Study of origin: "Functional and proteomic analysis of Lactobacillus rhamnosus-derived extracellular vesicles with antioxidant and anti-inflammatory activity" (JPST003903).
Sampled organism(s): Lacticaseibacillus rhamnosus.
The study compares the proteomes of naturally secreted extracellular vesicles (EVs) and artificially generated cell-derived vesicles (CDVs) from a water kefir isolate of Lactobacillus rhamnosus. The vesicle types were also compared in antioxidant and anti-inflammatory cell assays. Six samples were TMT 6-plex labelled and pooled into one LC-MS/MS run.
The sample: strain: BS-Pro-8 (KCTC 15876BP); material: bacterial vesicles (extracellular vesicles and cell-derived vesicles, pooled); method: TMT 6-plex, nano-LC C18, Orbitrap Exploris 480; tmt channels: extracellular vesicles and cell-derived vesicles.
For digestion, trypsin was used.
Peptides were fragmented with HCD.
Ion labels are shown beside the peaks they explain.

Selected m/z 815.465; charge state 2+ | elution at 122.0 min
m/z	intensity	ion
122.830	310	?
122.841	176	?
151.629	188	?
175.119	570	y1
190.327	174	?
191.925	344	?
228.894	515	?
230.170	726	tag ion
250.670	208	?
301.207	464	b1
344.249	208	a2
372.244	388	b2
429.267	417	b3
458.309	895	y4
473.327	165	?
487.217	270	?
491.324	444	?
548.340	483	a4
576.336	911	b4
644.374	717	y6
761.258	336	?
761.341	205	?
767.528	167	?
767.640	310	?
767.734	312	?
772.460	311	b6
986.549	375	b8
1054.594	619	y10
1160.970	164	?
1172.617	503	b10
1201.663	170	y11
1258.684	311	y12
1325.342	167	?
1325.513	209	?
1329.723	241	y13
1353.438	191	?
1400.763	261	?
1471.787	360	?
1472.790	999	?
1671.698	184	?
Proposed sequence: [TMT6plex]-AAGFPVVDADVIAR - 99%
Chemical formula: C71[13C]4H121N18[15N]O21 | Calculated mass: 1628.9089 Da | Share of listed intensity explained: 56% | Bonds covered: 8 of 13 | Protein match: Dephospho-CoA kinase (coaE, A0AAC9Q2G8) | Position in protein: 24-37 | Species: Lacticaseibacillus rhamnosus | Residues the ladder does not order: P5-V6, V7-D8, A9-D10, V11-A13